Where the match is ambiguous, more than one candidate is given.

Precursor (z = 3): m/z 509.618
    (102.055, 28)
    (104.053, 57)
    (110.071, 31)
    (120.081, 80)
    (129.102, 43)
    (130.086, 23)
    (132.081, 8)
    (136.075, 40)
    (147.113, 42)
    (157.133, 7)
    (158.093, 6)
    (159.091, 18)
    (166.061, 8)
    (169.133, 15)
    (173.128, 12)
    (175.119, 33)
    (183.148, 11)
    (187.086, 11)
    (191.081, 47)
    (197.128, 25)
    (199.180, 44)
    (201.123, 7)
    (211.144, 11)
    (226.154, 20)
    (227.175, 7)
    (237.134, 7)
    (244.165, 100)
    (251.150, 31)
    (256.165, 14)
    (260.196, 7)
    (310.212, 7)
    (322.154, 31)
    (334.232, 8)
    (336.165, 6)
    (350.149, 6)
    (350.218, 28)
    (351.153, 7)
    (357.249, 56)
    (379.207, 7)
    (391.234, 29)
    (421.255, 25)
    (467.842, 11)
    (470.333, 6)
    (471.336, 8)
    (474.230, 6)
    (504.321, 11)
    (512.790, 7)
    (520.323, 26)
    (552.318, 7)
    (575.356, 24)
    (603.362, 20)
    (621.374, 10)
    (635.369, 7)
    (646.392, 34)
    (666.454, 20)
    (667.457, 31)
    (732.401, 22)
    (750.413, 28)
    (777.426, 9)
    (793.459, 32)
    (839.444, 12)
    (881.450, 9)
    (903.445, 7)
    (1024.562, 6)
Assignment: IHVAVTEMAALFPK (almost certain, 99%)
Monoisotopic mass: 1525.8327 Da | Intensity explained: 57% | Cleavages seen: 12 of 13 | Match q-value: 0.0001
Peak annotations:
    (102.055, 28) [E immonium]
    (104.053, 57) [M immonium]
    (110.071, 31) [H immonium]
    (120.081, 80) [F immonium]
    (129.102, 43) [y1-H2O]
    (130.086, 23) [y1-NH3]
    (132.081, 8) [none]
    (136.075, 40) [none]
    (147.113, 42) [y1]
    (157.133, 7) [none]
    (158.093, 6) [none]
    (159.091, 18) [none]
    (166.061, 8) [none]
    (169.133, 15) [none]
    (173.128, 12) [int. VT-CO]
    (175.119, 33) [none]
    (183.148, 11) [none]
    (187.086, 11) [none]
    (191.081, 47) [none]
    (197.128, 25) [none]
    (199.180, 44) [none]
    (201.123, 7) [int. VT]
    (211.144, 11) [none]
    (226.154, 20) [y2-H2O]
    (227.175, 7) [none]
    (237.134, 7) [int. HV]
    (244.165, 100) [y2]
    (251.150, 31) [b2]
    (256.165, 14) [int. AAL]
    (260.196, 7) [none]
    (310.212, 7) [none]
    (322.154, 31) [none]
    (334.232, 8) [none]
    (336.165, 6) [none]
    (350.149, 6) [none]
    (350.218, 28) [b3]
    (351.153, 7) [none]
    (357.249, 56) [none]
    (379.207, 7) [none]
    (391.234, 29) [y3]
    (421.255, 25) [b4]
    (467.842, 11) [none]
    (470.333, 6) [none]
    (471.336, 8) [none]
    (474.230, 6) [none]
    (504.321, 11) [y4]
    (512.790, 7) [none]
    (520.323, 26) [b5]
    (552.318, 7) [none]
    (575.356, 24) [y5]
    (603.362, 20) [b6-H2O]
    (621.374, 10) [b6]
    (635.369, 7) [none]
    (646.392, 34) [y6]
    (666.454, 20) [none]
    (667.457, 31) [none]
    (732.401, 22) [b7-H2O]
    (750.413, 28) [b7]
    (777.426, 9) [y7]
    (793.459, 32) [none]
    (839.444, 12) [none]
    (881.450, 9) [b8]
    (903.445, 7) [none]
    (1024.562, 6) [none]

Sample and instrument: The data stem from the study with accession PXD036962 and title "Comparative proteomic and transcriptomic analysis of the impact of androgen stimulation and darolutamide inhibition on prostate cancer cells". Taxon: Homo sapiens. The sample: strain: VCaP; material: prostate cancer cell line. Digested with trypsin. Which instrument and fragmentation? Q Exactive Plus and HCD.